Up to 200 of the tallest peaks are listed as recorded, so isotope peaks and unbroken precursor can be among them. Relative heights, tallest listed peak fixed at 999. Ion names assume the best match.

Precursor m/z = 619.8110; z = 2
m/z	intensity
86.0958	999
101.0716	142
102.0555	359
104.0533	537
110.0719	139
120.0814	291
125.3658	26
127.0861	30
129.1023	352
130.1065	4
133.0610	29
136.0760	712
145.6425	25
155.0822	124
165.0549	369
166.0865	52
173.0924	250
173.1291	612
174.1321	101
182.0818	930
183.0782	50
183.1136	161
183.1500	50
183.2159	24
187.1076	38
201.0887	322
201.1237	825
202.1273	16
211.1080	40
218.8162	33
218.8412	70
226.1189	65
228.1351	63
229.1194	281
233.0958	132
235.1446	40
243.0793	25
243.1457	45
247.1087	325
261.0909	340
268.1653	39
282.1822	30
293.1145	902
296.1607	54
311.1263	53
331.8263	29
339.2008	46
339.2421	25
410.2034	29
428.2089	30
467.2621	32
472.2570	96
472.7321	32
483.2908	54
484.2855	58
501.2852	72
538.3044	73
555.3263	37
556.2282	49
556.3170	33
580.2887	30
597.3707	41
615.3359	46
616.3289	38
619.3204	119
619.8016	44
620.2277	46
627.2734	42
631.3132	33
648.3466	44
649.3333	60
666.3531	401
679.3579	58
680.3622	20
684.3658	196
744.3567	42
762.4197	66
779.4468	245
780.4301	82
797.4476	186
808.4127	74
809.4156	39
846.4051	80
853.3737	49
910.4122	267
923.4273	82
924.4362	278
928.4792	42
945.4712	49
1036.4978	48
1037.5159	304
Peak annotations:
182.0818 → y1
311.1263 → y2
201.0887 → b2
428.2089 → b4
556.3170 → b5
684.3658 → b6
797.4476 → b7
928.4792 → b8
293.1145 → y2-H2O
183.0782 → b2-H2O
296.1607 → b3-H2O
410.2034 → b4-H2O
538.3044 → b5-H2O
666.3531 → b6-H2O
779.4468 → b7-H2O
780.4301 → b7-NH3
102.0555 → a1
173.0924 → a2
228.1351 → int. LN
233.0958 → int. ME-CO
243.0793 → int. ME-H2O
243.1457 → int. NK
261.0909 → int. ME
484.2855 → int. LNKQ
501.2852 → int. KQIM
86.0958 → imm. L/I
101.0716 → imm. Q
104.0533 → imm. M
136.0760 → imm. Y
Best hit: EALNKQIMEY
Probability: 0.99
Could also be: n/a
Elemental formula: C54H87N13O18S
Mass error: +5.0 ppm
Share of listed intensity explained: 53%
Organism: Homo sapiens
Order not fixed by the main ion series: E1-A2, L3-N4

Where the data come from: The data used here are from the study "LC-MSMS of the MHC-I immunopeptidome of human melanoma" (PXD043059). The material is from Homo sapiens. No enzymatic digestion preceded the measurement of these peptides. Spectra were acquired on orbitrap.